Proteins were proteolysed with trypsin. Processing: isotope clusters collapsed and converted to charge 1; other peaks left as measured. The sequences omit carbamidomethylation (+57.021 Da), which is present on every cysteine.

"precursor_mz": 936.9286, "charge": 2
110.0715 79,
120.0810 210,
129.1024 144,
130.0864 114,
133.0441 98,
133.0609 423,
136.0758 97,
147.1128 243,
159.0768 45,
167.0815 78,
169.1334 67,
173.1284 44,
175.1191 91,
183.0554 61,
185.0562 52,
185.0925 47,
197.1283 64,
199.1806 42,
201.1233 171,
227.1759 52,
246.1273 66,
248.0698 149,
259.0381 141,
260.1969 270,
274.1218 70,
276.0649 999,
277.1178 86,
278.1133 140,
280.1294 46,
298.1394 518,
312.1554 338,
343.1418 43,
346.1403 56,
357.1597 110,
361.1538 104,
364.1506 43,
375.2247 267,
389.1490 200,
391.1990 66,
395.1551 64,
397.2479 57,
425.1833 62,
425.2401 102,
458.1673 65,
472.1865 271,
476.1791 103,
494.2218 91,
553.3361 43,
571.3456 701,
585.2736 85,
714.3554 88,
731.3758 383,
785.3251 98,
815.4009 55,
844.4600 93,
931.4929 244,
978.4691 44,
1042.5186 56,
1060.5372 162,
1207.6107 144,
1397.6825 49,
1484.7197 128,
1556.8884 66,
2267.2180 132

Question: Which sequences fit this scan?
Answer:
1. DCLSW[+3.9949]FESICPVDLK (strong)

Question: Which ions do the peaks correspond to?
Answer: [(120.0810, "immonium F"), (129.1024, "y(1)-H2O"), (130.0864, "y(1)-NH3"), (133.0441, "immonium C(cam)"), (147.1128, "y(1)"), (169.1334, "int(PV-CO)"), (173.1284, "int(LS-CO)"), (197.1283, "int(PV)"), (201.1233, "int(LS)"), (246.1273, "int(CL-CO)"), (248.0698, "a(2)"), (260.1969, "y(2)"), (274.1218, "int(CL)"), (276.0649, "b(2)"), (277.1178, "int(FE)"), (278.1133, "int(SW[+3.9949])"), (312.1554, "int(PVD)"), (346.1403, "int(FES-H2O)"), (357.1597, "int(CPV)"), (361.1538, "a(3)"), (364.1506, "int(FES)"), (375.2247, "y(3)"), (389.1490, "b(3)"), (391.1990, "int(LSW[+3.9949])"), (425.1833, "int(SW[+3.9949]F)"), (425.2401, "int(PVDL)"), (458.1673, "b(4)-H2O"), (472.1865, "int(CPVD)"), (476.1791, "b(4)"), (553.3361, "y(5)-H2O"), (571.3456, "y(5)"), (714.3554, "y(6)-NH3"), (731.3758, "y(6)"), (844.4600, "y(7)"), (931.4929, "y(8)"), (1042.5186, "y(9)-H2O"), (1060.5372, "y(9)"), (1207.6107, "y(10)"), (1397.6825, "y(11)"), (1484.7197, "y(12)")]